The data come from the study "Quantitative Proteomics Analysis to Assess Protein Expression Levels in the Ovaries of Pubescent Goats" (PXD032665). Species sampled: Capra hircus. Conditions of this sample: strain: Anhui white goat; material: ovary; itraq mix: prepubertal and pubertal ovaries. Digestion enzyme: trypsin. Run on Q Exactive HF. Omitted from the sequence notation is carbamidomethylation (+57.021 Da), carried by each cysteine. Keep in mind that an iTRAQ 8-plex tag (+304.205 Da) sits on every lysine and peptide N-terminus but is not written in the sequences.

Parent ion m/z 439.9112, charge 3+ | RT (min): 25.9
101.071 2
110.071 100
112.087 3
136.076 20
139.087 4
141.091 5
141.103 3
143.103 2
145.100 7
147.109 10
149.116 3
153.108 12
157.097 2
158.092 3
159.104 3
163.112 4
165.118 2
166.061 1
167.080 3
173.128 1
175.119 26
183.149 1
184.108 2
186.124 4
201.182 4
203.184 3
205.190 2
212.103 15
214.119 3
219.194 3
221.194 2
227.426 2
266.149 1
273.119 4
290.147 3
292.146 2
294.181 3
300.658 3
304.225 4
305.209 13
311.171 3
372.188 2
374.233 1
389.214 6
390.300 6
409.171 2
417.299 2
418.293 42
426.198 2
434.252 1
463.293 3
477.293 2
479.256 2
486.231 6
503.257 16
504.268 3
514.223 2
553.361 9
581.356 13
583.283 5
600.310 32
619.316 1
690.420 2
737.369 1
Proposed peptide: IYHPNVDR, very strong, 99%
Molecular formula: C52[13C]7H92N17[15N]O16; Calculated mass: 1316.7144 Da; Precursor mass error: -2.0 ppm; Explained intensity: 73%; Bonds covered: 7 of 7; Neutral mass: 1316.712 Da; Order not shown by the fragments: none
Ions assigned: imm(H) 110.071; imm(R-NH3) 112.087; imm(Y) 136.076; y1-NH3 158.092; y1 175.119; internal PN-CO 184.108; internal NV-CO 186.124; internal PN 212.103; internal NV 214.119; y2-NH3 273.119; y2 290.147; y5-NH3 2+ 292.146; y5 2+ 300.658; internal PNV 311.171; y3-NH3 372.188; y3 389.214; a1 390.300; b1 418.293; internal PNVD 426.198; y4-NH3 486.231; y4 503.257; a2 553.361; b2 581.356; y5-NH3 583.283; y5 600.310; a3 690.420; y6 737.369